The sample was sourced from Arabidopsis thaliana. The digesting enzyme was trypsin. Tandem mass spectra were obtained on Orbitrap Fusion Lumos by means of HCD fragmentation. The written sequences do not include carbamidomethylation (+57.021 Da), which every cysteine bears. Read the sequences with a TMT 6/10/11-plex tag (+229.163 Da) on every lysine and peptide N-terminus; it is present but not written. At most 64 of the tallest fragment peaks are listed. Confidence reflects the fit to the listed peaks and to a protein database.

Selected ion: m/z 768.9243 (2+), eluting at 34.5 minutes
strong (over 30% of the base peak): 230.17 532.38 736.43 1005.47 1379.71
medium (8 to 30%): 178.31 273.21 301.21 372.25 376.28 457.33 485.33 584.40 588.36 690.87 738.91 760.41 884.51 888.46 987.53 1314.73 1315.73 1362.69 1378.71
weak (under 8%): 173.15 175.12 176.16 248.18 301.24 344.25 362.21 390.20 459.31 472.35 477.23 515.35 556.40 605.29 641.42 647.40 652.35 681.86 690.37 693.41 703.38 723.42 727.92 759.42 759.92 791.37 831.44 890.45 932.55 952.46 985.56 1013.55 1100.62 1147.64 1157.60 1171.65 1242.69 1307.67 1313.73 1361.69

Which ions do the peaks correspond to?
175.12: y1+ +R
532.38: y2+ +K
647.40: y3+ +D
932.55: y5+ +WV
1147.64: y7+ +SQ
390.20: b1+ +C
477.23: b2+ +S
605.29: b3+ +Q
791.37: b4+ +W
890.45: b5+ +V
1005.47: b6+ +D
681.86: b7++ +K
515.35: y2-NH3+
362.21: a1+
759.92: parent-H2O++
760.41: parent-NH3++
230.17: cleaved tag

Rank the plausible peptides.
CSQWVDKR
Confidence: 0.99

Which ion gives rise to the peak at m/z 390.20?
m/z 390.20 is identified as b1+, representing the first residue (C), charge 1+.

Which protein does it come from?
Myrosinase 2 (TGG2, Q9C5C2), residues 236 to 243 (not unique: other genes encoding it, 4).

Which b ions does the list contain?
b1, b2, b3, b4, b5, b6 and b7.

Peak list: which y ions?
y1, y2, y3, y5 and y7.